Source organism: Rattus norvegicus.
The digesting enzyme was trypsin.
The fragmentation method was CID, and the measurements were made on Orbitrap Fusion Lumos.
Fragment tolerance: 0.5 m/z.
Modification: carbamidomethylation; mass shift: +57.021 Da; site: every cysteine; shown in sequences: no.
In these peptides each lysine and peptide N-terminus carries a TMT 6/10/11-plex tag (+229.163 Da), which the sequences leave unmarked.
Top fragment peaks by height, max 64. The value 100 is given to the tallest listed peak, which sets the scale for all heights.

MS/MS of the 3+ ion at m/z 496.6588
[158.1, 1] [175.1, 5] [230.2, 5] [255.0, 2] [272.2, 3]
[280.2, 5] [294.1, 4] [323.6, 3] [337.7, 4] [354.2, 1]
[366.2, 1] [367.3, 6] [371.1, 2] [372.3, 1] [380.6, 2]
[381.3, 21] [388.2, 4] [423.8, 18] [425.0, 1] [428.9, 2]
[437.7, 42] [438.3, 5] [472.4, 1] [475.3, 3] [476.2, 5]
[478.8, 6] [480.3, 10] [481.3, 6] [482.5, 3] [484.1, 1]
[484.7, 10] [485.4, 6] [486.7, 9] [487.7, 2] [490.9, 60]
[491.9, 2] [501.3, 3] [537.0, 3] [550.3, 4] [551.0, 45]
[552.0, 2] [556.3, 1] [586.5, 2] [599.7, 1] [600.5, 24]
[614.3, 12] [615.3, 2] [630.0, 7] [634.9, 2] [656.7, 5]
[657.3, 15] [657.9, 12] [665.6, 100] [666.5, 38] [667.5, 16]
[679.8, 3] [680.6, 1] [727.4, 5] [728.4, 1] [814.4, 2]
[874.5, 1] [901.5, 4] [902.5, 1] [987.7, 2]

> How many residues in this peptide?
Peptide length = 9 residues.

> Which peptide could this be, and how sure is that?
KSSIIIVNR (99%)

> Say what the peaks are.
{"490.9": "precursor-H2O+++", "551.0": "b6++", "437.7": "b4++", "600.5": "b7++", "381.3": "b3++", "657.3": "b8++ or b2-NH3+", "614.3": "y5+", "485.4": "b5-H2O++", "727.4": "y6+", "175.1": "y1+", "337.7": "b2++", "901.5": "y8+", "388.2": "y3+", "501.3": "y4+", "272.2": "y2-NH3+", "814.4": "y7+", "615.3": "y5+ iso1", "902.5": "y8+ iso1", "728.4": "y6+ iso1"}

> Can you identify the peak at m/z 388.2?
The ion observed at m/z 388.2 is y3+. It represents the last 3 residues (VNR), charge 1+.

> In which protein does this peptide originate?
2-hydroxyacyl-CoA lyase 2 (Ilvbl, A6K931), residues 407 to 415.

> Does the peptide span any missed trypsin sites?
1, C-terminal to K1.

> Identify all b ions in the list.
b2, b3, b4, b6 and b7.